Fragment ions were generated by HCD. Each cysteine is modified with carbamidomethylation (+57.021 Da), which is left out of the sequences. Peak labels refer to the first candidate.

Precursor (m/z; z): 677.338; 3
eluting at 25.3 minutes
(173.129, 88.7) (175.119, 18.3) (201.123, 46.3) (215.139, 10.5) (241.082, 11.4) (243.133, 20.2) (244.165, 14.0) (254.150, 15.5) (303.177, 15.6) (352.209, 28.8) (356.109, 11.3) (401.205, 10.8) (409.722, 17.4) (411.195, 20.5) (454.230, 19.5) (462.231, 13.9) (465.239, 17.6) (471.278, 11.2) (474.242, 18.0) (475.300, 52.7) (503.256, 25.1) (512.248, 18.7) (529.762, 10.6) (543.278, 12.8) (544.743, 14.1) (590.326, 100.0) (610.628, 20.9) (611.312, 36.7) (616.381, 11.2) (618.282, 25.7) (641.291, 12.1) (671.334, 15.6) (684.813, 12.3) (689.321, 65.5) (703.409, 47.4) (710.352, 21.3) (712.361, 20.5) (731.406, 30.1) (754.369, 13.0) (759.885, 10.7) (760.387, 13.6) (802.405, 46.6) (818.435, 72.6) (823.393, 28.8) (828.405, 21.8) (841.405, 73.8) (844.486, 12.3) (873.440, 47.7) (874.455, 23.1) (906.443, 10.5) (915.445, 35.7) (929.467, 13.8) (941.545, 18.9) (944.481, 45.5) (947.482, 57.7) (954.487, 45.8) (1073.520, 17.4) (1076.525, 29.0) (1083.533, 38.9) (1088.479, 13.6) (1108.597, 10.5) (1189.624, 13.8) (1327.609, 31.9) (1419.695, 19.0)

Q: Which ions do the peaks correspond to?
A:
a2: 173.13
b2: 201.12
internal-EL-CO: 215.14
internal-EL: 243.13
y6++: 352.21
y7-NH3++: 401.21
y7++: 409.72
internal-SSHV: 411.20
y8-H2O++: 465.24
y8++: 474.24
y4: 475.30
b5: 512.25
y9-H2O++: 529.76
y5: 590.33
b6: 611.31
precursor-H2O+++: 671.33
y6: 703.41
y12++: 710.35
b7: 712.36
y13++: 759.89
y13++ isotope: 760.39
y7: 818.44
b8-H2O: 823.39
y14++: 828.41
b8: 841.41
y16-H2O++: 906.44
y16++: 915.45
y8-H2O: 929.47
y8: 947.48
b9: 954.49
y9: 1076.53
b10: 1083.53
b12: 1327.61
y12: 1419.70

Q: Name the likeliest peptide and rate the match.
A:
* SLSSHVTELEEDLDTARK, 99%
Further peaks fit a co-eluting peptide: VKKDDEEEDPLDQLISR [z=3] - y1 175.12, y5 616.38, y6 731.41, y7 844.49, y8 941.55, b9 1088.48